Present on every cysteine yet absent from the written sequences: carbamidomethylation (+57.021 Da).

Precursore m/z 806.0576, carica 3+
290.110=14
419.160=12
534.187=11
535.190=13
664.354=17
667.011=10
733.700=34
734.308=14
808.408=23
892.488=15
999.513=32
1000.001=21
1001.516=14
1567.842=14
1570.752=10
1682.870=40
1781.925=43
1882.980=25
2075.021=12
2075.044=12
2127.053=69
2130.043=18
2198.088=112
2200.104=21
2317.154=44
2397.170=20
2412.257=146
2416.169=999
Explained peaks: 1567.842 y14; 1682.870 y15; 1781.925 y16; 1882.980 y17; 999.513 y18^2; 2127.053 y19; 2198.088 y20; 419.160 b4; 534.187 b5; 734.308 b7; 2416.169 precursor
Likeliest peptide: SMAEDTVDAAVK[hydroxyisobutyryl]FHNLNAGPSR
Confidence: 30%
Close rivals: other (70%)
Observed mass: 2415.151 Da

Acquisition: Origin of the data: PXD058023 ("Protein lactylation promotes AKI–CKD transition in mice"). The biological source of the sample is Mus musculus. Digestion was done with trypsin. Tandem mass spectra were obtained on timsTOF Pro. Fragments with a clear isotope pattern were recalculated as singly charged ions.